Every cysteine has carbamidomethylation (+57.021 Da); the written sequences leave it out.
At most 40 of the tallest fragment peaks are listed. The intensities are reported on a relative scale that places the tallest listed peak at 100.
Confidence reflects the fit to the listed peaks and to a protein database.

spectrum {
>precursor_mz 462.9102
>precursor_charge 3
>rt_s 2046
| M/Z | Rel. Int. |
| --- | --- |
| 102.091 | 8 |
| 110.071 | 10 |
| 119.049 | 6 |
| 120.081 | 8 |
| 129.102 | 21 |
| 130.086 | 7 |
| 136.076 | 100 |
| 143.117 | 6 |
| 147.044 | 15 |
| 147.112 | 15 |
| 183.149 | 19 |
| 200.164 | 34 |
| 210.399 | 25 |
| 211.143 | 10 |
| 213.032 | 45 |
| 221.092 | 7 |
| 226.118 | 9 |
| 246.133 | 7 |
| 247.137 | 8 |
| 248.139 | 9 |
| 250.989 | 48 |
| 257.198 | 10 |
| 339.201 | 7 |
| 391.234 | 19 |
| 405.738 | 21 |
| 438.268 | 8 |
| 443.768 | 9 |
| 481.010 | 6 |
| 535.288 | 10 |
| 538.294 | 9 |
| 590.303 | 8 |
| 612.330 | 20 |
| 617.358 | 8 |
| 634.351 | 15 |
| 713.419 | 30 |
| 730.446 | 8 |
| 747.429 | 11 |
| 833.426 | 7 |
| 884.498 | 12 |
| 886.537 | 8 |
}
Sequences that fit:
  YGGPQHIVGSPFK (0.99)
Modifications: none
Formula: C65H95N17O17
Cleavages seen: 8 of 12
Precursor neutral mass: 1385.709 Da
Stretches of unproven order: G3-Q5, G9-S10, P11-F12
Fragment assignments:
147.112,y1
391.234,y3
535.288,y5
634.351,y6
747.429,y7
884.498,y8
612.330,y12(2+)
221.092,b2
129.102,y1-H2O
130.086,y1-NH3
110.071,imm. H
120.081,imm. F
136.076,imm. Y

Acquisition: enzyme=trypsin. Note that the instrument was Q Exactive HF.